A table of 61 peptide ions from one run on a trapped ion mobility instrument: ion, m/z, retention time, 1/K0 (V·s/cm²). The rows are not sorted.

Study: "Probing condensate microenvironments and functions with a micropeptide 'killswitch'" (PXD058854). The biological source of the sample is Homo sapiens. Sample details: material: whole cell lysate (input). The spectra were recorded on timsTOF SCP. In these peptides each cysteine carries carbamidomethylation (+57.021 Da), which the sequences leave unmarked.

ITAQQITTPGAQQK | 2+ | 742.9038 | 21.3 min | 0.998
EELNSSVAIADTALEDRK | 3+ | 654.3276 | 34.2 min | 0.950
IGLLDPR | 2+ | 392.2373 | 31.1 min | 0.772
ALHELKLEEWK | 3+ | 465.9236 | 29.9 min | 0.790
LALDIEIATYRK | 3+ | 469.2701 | 39.8 min | 0.810
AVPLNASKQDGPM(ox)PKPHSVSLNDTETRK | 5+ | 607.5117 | 19.1 min | 0.893
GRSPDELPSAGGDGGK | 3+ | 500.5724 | 14.9 min | 0.764
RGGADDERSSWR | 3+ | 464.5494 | 11.4 min | 0.767
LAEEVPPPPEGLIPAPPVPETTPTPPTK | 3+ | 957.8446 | 49.2 min | 1.067
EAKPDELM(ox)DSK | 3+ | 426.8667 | 12.0 min | 0.739
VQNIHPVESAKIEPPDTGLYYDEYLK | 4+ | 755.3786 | 40.5 min | 1.016
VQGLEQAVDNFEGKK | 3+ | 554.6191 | 34.3 min | 0.819
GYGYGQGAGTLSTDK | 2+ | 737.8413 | 20.4 min | 1.008
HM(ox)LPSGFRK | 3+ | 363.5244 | 16.7 min | 0.693
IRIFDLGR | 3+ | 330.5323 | 36.7 min | 0.694
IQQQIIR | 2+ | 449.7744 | 18.7 min | 0.812
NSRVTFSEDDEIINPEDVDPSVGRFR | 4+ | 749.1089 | 41.5 min | 0.973
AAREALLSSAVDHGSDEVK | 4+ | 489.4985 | 24.7 min | 0.797
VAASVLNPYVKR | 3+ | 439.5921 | 26.8 min | 0.786
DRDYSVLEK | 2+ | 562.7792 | 18.3 min | 0.883
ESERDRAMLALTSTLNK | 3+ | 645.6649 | 34.6 min | 0.865
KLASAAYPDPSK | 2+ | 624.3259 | 16.2 min | 0.940
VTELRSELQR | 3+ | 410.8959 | 18.1 min | 0.727
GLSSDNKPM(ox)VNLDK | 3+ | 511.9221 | 23.3 min | 0.738
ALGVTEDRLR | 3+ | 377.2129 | 20.5 min | 0.695
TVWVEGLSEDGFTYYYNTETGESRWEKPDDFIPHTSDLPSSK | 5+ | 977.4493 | 50.5 min | 1.109
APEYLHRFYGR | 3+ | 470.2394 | 24.6 min | 0.773
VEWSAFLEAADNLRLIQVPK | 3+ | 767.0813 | 61.8 min | 0.997
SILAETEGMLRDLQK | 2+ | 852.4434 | 50.1 min | 1.140
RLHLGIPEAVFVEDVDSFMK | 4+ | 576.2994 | 57.0 min | 0.879
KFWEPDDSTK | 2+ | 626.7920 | 22.3 min | 0.923
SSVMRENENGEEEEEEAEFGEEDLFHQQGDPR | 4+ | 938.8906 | 36.0 min | 1.057
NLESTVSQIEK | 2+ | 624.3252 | 30.2 min | 0.937
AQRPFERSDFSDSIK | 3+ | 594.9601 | 23.5 min | 0.875
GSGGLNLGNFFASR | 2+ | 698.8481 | 47.2 min | 0.951
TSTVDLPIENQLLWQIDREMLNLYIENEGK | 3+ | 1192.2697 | 63.4 min | 1.133
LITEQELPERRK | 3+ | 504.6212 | 18.1 min | 0.768
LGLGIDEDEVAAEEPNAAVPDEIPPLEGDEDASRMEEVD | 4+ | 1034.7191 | 52.3 min | 1.207
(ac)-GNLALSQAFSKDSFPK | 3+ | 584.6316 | 32.0 min | 0.869
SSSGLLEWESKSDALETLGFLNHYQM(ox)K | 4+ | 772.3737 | 52.2 min | 0.965
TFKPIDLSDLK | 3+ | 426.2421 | 38.6 min | 0.785
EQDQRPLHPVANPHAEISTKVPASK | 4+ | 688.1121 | 20.6 min | 0.977
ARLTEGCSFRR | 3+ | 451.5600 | 14.0 min | 0.767
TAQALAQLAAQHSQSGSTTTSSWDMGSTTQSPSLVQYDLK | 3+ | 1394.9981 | 44.3 min | 1.242
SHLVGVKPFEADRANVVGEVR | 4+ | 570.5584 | 29.7 min | 0.904
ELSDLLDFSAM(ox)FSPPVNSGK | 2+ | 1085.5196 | 56.8 min | 1.219
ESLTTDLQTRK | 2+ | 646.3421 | 19.3 min | 0.952
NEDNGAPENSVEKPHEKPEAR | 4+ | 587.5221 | 11.7 min | 0.890
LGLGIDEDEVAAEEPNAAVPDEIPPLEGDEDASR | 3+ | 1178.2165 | 50.2 min | 1.126
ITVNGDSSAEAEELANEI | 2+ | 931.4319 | 43.4 min | 1.124
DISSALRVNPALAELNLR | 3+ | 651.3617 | 50.0 min | 0.866
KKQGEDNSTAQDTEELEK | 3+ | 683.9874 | 12.6 min | 0.857
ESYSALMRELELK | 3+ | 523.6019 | 43.3 min | 0.819
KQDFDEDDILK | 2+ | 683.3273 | 27.8 min | 0.984
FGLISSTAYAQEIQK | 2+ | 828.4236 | 40.1 min | 1.083
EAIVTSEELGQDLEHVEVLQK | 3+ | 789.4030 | 46.5 min | 1.021
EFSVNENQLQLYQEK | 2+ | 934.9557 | 37.0 min | 1.126
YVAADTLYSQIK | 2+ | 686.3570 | 34.3 min | 0.970
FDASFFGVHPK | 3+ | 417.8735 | 37.9 min | 0.752
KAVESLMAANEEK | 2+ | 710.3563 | 19.3 min | 0.958
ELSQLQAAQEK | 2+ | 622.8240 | 19.0 min | 0.915